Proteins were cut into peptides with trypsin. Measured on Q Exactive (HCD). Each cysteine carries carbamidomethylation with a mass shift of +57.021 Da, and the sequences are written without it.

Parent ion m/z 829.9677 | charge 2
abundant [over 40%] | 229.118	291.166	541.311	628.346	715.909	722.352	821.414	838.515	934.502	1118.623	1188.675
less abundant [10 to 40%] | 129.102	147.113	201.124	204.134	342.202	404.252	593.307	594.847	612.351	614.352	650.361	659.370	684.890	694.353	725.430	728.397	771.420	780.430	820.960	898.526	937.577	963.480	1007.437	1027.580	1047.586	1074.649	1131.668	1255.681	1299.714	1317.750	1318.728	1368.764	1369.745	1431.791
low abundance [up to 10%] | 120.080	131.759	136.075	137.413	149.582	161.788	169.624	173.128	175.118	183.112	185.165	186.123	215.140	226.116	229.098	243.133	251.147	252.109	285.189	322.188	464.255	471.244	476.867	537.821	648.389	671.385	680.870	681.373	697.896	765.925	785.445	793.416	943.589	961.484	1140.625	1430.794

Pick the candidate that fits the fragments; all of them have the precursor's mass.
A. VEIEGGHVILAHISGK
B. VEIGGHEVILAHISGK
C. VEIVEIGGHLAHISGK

VEIEGGHVILAHISGK, option A.

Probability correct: 99%
Interpreted peaks:
129.10: y1-H2O
147.11: y1
186.12: y2-H2O
201.12: a2
204.13: y2
215.14: internal-EI-CO
229.12: b2
243.13: internal-EI
252.11: internal-GGH
291.17: y3
322.19: internal-LAH
342.20: b3
404.25: y4
471.24: b4
537.82: y10^2
541.31: y5
594.85: y12^2
612.35: y6
628.35: b12^2
650.36: y13-H2O^2
659.37: y13^2
684.89: b13^2
694.35: a7
715.91: y14^2
722.35: b7
725.43: y7
728.40: b14^2
771.42: y15-H2O^2
780.43: y15^2
793.42: a8
820.96: prec-H2O^2
821.41: b8
838.52: y8
934.50: b9
937.58: y9
1047.59: b10
1074.65: y10
1118.62: b11
1131.67: y11
1188.68: y12
1255.68: b12
1299.71: y13-H2O
1317.75: y13
1368.76: b13
1430.79: y14
1431.79: y14 M+1